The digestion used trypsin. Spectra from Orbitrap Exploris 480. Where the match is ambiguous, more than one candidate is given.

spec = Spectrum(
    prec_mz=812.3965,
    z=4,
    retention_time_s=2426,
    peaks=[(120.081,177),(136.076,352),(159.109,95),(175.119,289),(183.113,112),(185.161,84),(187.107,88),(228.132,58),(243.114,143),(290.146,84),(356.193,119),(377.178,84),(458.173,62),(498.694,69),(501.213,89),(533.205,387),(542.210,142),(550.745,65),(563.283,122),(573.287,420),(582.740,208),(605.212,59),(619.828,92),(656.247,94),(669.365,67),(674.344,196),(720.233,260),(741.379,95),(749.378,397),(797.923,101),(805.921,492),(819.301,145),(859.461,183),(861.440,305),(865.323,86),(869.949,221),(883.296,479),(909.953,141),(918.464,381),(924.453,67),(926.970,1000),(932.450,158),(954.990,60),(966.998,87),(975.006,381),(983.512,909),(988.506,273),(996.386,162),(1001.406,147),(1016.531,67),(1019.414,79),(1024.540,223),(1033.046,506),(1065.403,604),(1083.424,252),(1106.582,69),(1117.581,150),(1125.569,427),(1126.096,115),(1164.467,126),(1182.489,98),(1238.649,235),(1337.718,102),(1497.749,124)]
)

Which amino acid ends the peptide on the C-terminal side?
Arginine (R).

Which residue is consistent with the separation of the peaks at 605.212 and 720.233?
The interval measures 115.021 and matches aspartate (D), residue mass 115.027.

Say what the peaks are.
ion	m/z
imm Y	136.076
y(1)+	175.119
int. SV	187.107
y(2)+	290.146
int. LNQ	356.193
y(3)+	377.178
int. PC(cam)AE	458.173
y(9)++	563.283
b(5)+	605.212
y(10)++	619.828
y(11)++	669.365
y(6)+	674.344
b(6)+	720.233
y(12)++	749.378
y(13)++	805.921
b(7)-CH4SO+	819.301
y(7)+	859.461
y(14)-NH3++	861.440
y(14)++	869.949
b(7)+	883.296
y(15)-NH3++	918.464
b(23)+++	924.453
y(15)++	926.970
y(16)-NH3++	975.006
y(16)++	983.512
y(8)+	988.506
b(8)+	996.386
b(9)-CH4SO+	1019.414
y(17)-NH3++	1024.540
y(17)++	1033.046
b(9)-H2O+	1065.403
y(19)-NH3++	1117.581
y(9)+	1125.569
y(19)++	1126.096
b(10)-H2O+	1164.467
b(10)+	1182.489
y(10)+	1238.649
y(11)+	1337.718
y(12)+	1497.749

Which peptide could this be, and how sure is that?
1) M(ox)PC(cam)AEDYLSVVLNQLC(cam)VLHEK(cam)TPVSDR 0.85
2) other 0.15

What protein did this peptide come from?
Albumin (ALB, P02768), residues 470 to 496.